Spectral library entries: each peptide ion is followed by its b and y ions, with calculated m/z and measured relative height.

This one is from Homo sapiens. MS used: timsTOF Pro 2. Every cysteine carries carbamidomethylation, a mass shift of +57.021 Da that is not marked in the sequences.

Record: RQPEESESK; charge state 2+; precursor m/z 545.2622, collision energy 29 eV
(511.26,100) b4
(450.22,92) y4
(727.34,84) b6
(640.30,78) b5
(234.14,68) y2
(363.19,60) y3
(579.26,52) y5
(856.38,52) b7
(943.41,52) b8
(805.36,46) y7

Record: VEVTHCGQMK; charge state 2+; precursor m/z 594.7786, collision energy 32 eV
(911.40,100) b8
(760.32,82) y6
(463.23,80) y4
(623.26,80) y5
(278.15,75) y2
(229.12,61) b2
(726.32,59) b6
(429.23,49) b4
(783.35,49) b7
(861.37,47) y7
(1042.44,24) b9
(960.44,22) y8

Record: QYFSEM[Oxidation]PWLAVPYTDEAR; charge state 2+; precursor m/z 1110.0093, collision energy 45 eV
(851.39,100) y7
(490.23,78) y4
(591.27,47) y5
(1368.63,43) b11
(950.46,39) y8

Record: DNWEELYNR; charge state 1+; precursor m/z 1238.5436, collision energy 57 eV
(565.31,100) y4
(416.16,55) b3
(1009.47,47) y7
(674.24,41) b5
(452.23,36) y3
(694.35,28) y5
(950.39,23) b7
(787.33,14) b6
(1123.52,13) y8

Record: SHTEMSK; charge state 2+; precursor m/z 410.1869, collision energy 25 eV
(225.10,100) b2
(455.19,62) b4
(595.28,62) y5
(586.23,55) b5
(326.15,48) b3
(365.19,36) y3
(494.23,35) y4
(673.26,34) b6

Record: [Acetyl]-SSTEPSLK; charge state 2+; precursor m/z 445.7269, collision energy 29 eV
(444.28,100) y4
(347.23,50) y3
(761.40,38) y7
(260.20,37) y2
(318.13,17) b3

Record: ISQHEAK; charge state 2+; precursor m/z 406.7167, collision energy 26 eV
(699.34,100) y6
(484.25,62) y4
(201.12,54) b2
(595.28,39) b5
(612.31,38) y5
(347.19,31) y3
(666.32,28) b6
(329.18,23) b3
(466.24,15) b4

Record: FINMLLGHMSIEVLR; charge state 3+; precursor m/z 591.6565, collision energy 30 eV
(577.82,100) y10++
(984.53,74) y8
(756.90,69) y13++
(375.20,60) b3
(716.43,26) y6

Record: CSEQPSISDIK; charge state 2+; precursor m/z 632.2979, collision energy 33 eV
(462.26,100) y4
(759.42,87) y7
(377.11,81) b3
(260.20,79) y2
(575.34,79) y5
(505.17,60) b4
(375.22,44) y3
(248.07,34) b2
(1103.56,34) y10
(1016.53,17) y9
(662.37,14) y6
(887.48,14) y8

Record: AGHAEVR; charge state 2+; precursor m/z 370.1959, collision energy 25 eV
(474.27,100) y4
(274.19,71) y2
(266.12,35) b3
(611.33,34) y5
(403.23,25) y3
(337.16,17) b4
(668.35,7) y6

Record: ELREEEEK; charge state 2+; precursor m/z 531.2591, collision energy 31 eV
(405.20,100) y3
(657.32,77) b5
(276.16,73) y2
(915.41,70) b7
(786.36,68) b6
(534.24,63) y4
(399.24,55) b3
(528.28,32) b4

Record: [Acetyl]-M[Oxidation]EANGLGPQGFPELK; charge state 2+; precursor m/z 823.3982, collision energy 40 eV
(486.29,100) y4
(561.20,72) b5
(1085.60,65) y10
(674.28,53) b6
(260.20,51) y2
(390.13,49) b3
(915.49,45) y8
(1142.62,43) y11
(818.44,42) y7
(828.36,42) b8
(504.18,39) b4
(633.36,39) y5
(389.24,36) y3
(972.51,36) y9
(1256.66,35) y12
(731.30,26) b7
(319.10,25) b2
(690.38,11) y6

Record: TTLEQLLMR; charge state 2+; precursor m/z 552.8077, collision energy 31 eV
(789.43,100) y6
(532.33,87) y4
(419.24,50) y3
(660.39,46) y5
(902.51,42) y7
(306.16,25) y2
(573.29,18) b5
(203.10,13) b2
(316.19,12) b3
(686.37,10) b6
(445.23,6) b4
(1003.56,5) y8